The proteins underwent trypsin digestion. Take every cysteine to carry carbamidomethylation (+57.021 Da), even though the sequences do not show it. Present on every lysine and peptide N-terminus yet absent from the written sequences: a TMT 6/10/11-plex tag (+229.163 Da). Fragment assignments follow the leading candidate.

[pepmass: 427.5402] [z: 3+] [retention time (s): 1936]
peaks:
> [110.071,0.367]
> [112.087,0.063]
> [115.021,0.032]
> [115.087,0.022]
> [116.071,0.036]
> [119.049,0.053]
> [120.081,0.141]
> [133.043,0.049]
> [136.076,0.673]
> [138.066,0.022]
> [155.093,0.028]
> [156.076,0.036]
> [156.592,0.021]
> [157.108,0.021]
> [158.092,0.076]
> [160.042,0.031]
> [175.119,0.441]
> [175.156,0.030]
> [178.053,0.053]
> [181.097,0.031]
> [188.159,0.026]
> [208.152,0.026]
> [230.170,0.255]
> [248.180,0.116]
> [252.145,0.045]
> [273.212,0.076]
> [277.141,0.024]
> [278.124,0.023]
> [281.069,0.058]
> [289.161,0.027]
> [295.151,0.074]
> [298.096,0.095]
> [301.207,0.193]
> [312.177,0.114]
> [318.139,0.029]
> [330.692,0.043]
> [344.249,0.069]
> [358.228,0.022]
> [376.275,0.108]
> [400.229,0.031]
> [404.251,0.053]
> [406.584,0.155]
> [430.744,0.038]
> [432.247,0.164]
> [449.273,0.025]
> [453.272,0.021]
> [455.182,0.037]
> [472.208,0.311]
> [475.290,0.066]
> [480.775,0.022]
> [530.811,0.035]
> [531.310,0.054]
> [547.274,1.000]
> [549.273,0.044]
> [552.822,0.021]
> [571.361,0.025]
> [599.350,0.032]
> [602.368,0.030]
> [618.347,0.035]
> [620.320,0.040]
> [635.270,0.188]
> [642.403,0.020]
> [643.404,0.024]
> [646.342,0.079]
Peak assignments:
mz,ion
110.071,immonium H
112.087,immonium R-NH3
133.043,immonium C(cam)
136.076,immonium Y
156.592,y2++
157.108,y1-H2O+
158.092,y1-NH3+
175.119,y1+
230.170,tag ion
273.212,a1+
295.151,y2-NH3+
298.096,int CH
301.207,b1+
312.177,y2+
318.139,y4++
404.251,a2+
432.247,b2+
455.182,y3-NH3+
472.208,y3+
547.274,b3+
618.347,a4+
635.270,y4+
646.342,b4+
Peptide candidates:
* AMDVYCHR [near certain]
Mods: only the fixed ones; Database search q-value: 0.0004; Residues the ladder does not order: none